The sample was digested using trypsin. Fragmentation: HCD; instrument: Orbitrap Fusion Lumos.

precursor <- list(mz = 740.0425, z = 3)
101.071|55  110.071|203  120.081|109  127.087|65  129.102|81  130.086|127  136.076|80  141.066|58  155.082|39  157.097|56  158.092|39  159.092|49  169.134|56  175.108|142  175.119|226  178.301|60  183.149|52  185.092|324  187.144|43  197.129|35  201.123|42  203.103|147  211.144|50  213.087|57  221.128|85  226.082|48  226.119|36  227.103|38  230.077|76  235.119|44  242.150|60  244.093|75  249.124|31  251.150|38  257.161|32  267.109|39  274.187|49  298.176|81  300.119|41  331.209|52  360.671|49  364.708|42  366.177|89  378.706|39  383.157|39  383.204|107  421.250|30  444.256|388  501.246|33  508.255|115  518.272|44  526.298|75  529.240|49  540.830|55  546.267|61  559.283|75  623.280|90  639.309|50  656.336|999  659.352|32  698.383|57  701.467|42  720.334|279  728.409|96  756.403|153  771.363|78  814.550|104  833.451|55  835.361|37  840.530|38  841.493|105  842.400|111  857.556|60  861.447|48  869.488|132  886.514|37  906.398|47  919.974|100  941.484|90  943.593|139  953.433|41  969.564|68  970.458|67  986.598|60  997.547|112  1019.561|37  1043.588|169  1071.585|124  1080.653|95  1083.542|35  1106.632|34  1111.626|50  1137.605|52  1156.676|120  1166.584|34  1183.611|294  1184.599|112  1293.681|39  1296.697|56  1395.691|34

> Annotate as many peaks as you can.
y1 175.119, y2 274.187, y4 508.255, y5 623.280, y6 720.334, y6²⁺ 360.671, y7 835.361, y8 906.398, b2 203.103, b6 698.383, b7 861.447, b9 1071.585, y1-NH3 158.092, y2-NH3 257.161, y4-CH4SO 444.256, y5-CH4SO 559.283, y6-CH4SO 656.336, y7-CH4SO 771.363, y8-CH4SO 842.400, y9-CH4SO 970.458, y10-CH4SO 1083.542, y12-CH4SO 1293.681, b2-H2O 185.092, b3-H2O 298.176, a2 175.108, a7 833.451, a9 1043.588, PDS internal 300.119, PER internal 383.204, PERY internal 546.267, PERYPL internal 756.403, Q immonium 101.071, Y immonium 136.076

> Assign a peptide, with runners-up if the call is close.
TTLPERYPLLQADPDSM[+15.9949]VR
Certainty: 99%

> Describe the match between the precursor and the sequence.
m/z calculated: 740.0439. Resulting error: -1.9 ppm.

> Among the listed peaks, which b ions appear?
b2, b6, b7 and b9.

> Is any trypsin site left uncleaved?
Count: 1. Location: after R6.